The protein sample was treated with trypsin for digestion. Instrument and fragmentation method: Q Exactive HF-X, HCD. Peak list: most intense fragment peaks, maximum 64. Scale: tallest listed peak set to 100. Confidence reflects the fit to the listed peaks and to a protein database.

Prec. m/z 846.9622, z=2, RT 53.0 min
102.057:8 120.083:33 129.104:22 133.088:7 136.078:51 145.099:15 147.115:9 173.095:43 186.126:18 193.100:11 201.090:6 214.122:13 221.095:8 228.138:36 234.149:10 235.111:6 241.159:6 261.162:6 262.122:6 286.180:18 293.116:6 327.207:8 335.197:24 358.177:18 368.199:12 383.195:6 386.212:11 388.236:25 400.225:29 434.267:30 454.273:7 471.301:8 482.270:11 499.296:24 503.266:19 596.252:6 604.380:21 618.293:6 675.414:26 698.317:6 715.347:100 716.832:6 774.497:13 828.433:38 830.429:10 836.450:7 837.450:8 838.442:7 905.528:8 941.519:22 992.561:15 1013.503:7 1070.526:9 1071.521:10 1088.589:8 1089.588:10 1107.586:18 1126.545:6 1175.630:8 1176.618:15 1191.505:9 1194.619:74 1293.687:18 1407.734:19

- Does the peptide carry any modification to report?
  No reportable modification.

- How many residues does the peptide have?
  17 residues in total.

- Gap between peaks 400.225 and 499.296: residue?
  The peaks are 99.071 apart, matching valine (V) with residue mass 99.068.

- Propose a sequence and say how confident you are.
  TAINVSDSMVAGIVTSK [99%]

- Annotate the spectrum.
  129.104	y1-H2O
145.099	a2
147.115	y1
173.095	b2
228.138	VAG internal
234.149	y2
286.180	b3
327.207	INV internal
335.197	y3
383.195	b4-NH3
400.225	b4
434.267	y4
471.301	a5
482.270	b5-NH3
499.296	b5
604.380	y6
675.414	y7
838.442	prec-NH3²⁺
905.528	y9
992.561	y10
1071.521	b11-H2O
1089.588	y11-H2O
1107.586	y11
1176.618	y12-H2O
1194.619	y12
1293.687	y13
1407.734	y14
Likely interfering peptide: GALKEEANAEGYESFIIPDDVGGR/3 at m/z 846.42, with y4 388.236, y5 503.266, y6 618.293, y7 715.347, y8 828.433, y9 941.519, b10 1013.503, b11 1070.526, y10 1088.589, y11 1175.630